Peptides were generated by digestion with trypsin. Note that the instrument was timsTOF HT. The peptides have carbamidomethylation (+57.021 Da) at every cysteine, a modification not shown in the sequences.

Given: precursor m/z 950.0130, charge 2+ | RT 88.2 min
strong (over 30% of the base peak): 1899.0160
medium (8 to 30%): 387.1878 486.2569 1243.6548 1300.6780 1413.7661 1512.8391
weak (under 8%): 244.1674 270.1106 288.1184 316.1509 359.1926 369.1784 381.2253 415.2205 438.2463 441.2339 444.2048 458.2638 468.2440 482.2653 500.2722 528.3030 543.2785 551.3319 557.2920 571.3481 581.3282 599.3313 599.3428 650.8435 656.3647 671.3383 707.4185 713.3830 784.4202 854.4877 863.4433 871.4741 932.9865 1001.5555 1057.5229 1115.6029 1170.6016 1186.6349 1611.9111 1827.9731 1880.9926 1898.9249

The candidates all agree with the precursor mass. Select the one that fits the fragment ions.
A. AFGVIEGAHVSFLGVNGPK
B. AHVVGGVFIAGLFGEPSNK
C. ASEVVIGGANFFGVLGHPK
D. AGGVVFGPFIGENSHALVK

Result: C, ASEVVIGGANFFGVLGHPK. The b and y ions that match come to 2 for A, 1 for B, 23 for C and 2 for D.

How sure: 0.99
Annotated peaks: 1899.0160 p | 387.1878 b(4) | 486.2569 b(5) | 1300.6780 y(13) | 1413.7661 y(14) | 1512.8391 y(15) | 1243.6548 y(12) | 551.3319 y(5) | 458.2638 a(5) | 599.3428 b(6) | 854.4877 y(8) | 1115.6029 y(10) | 359.1926 a(4) | 1611.9111 y(16) | 288.1184 b(3) | 656.3647 b(7) | 468.2440 b(5)-H2O | 438.2463 y(4) | 270.1106 b(3)-H2O | 1001.5555 y(9) | 581.3282 b(6)-H2O | 713.3830 b(8) | 1186.6349 y(11) | 784.4202 b(9) | 244.1674 y(2) | 369.1784 b(4)-H2O | 707.4185 y(7) | 316.1509 internal SEV | 571.3481 a(6) | 415.2205 internal SEVV | 381.2253 y(3) | 650.8435 y(13)(2+) | 1827.9731 y(18)